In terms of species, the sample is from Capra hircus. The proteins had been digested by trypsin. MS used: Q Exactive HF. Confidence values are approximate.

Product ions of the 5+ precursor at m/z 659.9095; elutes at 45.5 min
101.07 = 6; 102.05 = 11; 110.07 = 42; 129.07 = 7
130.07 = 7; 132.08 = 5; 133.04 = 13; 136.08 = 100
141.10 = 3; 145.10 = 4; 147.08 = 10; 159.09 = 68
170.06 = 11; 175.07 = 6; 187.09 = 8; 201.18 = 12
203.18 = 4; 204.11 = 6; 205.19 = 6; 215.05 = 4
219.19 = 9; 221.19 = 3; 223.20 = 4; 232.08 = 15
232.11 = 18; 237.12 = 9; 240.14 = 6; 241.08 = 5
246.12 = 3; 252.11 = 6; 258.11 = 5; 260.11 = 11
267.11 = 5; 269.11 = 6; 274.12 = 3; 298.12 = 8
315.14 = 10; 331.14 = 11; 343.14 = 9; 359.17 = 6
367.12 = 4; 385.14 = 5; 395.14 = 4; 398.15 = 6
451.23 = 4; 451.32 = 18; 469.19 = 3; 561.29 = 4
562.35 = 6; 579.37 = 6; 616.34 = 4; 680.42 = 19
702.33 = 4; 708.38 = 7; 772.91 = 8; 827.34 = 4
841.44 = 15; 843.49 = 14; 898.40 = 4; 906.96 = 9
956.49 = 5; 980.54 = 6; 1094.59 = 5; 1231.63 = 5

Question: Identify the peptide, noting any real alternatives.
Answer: SSWQEGDTYAC(cam)VVMHEALHNHYTQK(itraq8) [99%]

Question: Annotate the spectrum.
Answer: 101.07 (imm. Q), 102.05 (imm. E), 110.07 (imm. H), 133.04 (imm. C(cam)), 136.08 (imm. Y), 147.08 (a2), 159.09 (imm. W), 175.07 (b2), 232.08 (AC(cam) internal), 232.11 (C(cam)V-CO internal), 246.12 (SW-CO internal), 252.11 (HN internal), 260.11 (C(cam)V internal), 267.11 (HE internal), 269.11 (MH internal), 274.12 (SW internal), 315.14 (WQ internal), 331.14 (AC(cam)V internal), 343.14 (b3-H2O), 359.17 (C(cam)VV internal), 395.14 (YAC(cam) internal), 398.15 (MHE internal), 451.23 (HEAL internal), 451.32 (y1), 469.19 (MHEA internal), 561.29 (y11^3), 562.35 (y2-NH3), 579.37 (y2), 616.34 (y7^2), 680.42 (y3), 708.38 (y9^2), 772.91 (y10^2), 841.44 (y11^2), 843.49 (y4), 906.96 (y12^2), 956.49 (y13^2), 980.54 (y5), 1094.59 (y6), 1231.63 (y7)

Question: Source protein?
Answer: Ig-like domain-containing protein (A0A452F074), residues 308 to 332; number of other genes with the same peptide: 3.

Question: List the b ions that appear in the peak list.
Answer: b2.

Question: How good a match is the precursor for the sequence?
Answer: Computed m/z 659.9099, giving -0.6 ppm error.